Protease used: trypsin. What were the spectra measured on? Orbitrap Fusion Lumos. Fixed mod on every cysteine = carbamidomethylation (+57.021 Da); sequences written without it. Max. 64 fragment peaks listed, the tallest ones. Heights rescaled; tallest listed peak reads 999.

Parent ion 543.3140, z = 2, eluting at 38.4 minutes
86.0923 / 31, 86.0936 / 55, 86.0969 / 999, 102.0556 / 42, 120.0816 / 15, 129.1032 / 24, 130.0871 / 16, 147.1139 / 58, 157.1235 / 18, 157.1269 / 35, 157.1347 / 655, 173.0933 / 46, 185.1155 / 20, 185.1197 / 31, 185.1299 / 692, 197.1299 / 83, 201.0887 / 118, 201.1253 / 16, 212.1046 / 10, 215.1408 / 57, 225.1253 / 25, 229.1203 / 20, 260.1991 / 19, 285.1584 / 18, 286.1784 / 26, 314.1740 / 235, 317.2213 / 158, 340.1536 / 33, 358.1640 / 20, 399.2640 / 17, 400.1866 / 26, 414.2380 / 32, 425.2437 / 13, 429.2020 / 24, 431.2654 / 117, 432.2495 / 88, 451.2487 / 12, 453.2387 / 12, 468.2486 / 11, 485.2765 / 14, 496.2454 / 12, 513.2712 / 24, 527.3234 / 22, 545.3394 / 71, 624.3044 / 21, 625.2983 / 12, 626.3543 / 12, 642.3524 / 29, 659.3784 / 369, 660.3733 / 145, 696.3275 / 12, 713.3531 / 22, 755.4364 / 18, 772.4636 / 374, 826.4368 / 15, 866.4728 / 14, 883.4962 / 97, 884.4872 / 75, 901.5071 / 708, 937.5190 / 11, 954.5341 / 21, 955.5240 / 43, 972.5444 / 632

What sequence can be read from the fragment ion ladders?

The precursor's neutral mass is 1084.613 Da, given m/z 543.3140 and charge 2+.

y series | from C-terminus | start H2O + H+ (19.018):
y1 147.1139: +128.0961 = K
y2 260.1991: +113.0852 = L/I
y3 317.2213: +57.0222 = G
y4 431.2654: +114.0441 = N
y6 659.3784: +228.1130 = possibly D + L/I, or E + V, or M + P (order not shown)
y7 772.4636: +113.0852 = L/I
y8 901.5071: +129.0435 = E
y9 972.5444: +71.0373 = A
Between the last y ion and the whole peptide (MH+): 113.08 = L/I

From the N-terminus, the b series, with one proton (1.007) as its origin:
b2 185.1299: +184.1226 = possibly A + L/I (order not shown)
b3 314.1740: +129.0441 = E
b ion 826.4368: +512.2628 = an unread stretch
The whole peptide (MH+ - H2O) lies 241.17 above the last b ion, matching possibly K + L/I (order not shown)

From these steps alone: LAEL[228.1130 Da]NGLK. Read L as L or I.

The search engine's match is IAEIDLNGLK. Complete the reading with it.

228.1130: DL, 228.111 by calculation
Calculated mass 1084.613 Da; observed 1084.613 Da.

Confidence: confident
Annotation: y1 at 147.1139, y2 at 260.1991, y3 at 317.2213, y4 at 431.2654, y6 at 659.3784, y7 at 772.4636, y8 at 901.5071, y9 at 972.5444, b2 at 185.1299, b3 at 314.1740, b8 at 826.4368, y1-H2O at 129.1032, y1-NH3 at 130.0871, y4-NH3 at 414.2380, y5-NH3 at 527.3234, y6-NH3 at 642.3524, y7-NH3 at 755.4364, y8-H2O at 883.4962, y8-NH3 at 884.4872, y9-H2O at 954.5341, y9-NH3 at 955.5240, a2 at 157.1347, a3 at 286.1784, int. AE-CO at 173.0933, int. AE at 201.0887, int. ID-CO at 201.1253, int. ID at 229.1203, int. LNG at 285.1584, int. EID-H2O at 340.1536, int. EID at 358.1640, int. DLNG at 400.1866, int. AEID at 429.2020, imm(L/I) at 86.0969, imm(E) at 102.0556